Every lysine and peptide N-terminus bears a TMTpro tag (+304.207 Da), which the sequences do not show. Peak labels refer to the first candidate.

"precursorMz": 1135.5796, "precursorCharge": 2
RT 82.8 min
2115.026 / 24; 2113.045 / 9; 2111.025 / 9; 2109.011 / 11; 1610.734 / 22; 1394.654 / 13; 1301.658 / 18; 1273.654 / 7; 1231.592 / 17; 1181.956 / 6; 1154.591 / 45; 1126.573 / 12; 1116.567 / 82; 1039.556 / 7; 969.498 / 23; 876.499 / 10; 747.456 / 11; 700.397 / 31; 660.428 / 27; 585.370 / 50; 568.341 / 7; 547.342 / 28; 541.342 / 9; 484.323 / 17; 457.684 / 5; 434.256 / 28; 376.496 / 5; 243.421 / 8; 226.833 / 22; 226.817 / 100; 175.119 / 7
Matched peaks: 175.12 is y_1, 434.26 is b_1, 484.32 is y_4, 547.34 is b_2, 568.34 is y_5-NH3, 585.37 is y_5, 660.43 is b_3, 700.40 is y_6, 747.46 is b_4, 876.50 is b_5, 969.50 is y_9, 1039.56 is b_6, 1116.57 is y_10, 1126.57 is p-H2O 2+, 1154.59 is b_7, 1231.59 is y_11, 1273.65 is a_8, 1301.66 is b_8, 1394.65 is y_12, 1610.73 is y_14
Suggested sequence: ELLSQ[Deamidated]YDFPGDDTPIVR (0.99)
PTMs: deamidation on Q5; Theoretical neutral mass: 2269.1439 Da; Matched intensity: 69%; Cleavages seen: 12 of 16; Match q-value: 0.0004; Measured neutral mass: 2269.145 Da; Order not fixed by the main ion series: P9-D11, P14-V16

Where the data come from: Proteins were digested with trypsin. Mass spectrometer used: Orbitrap Fusion Lumos.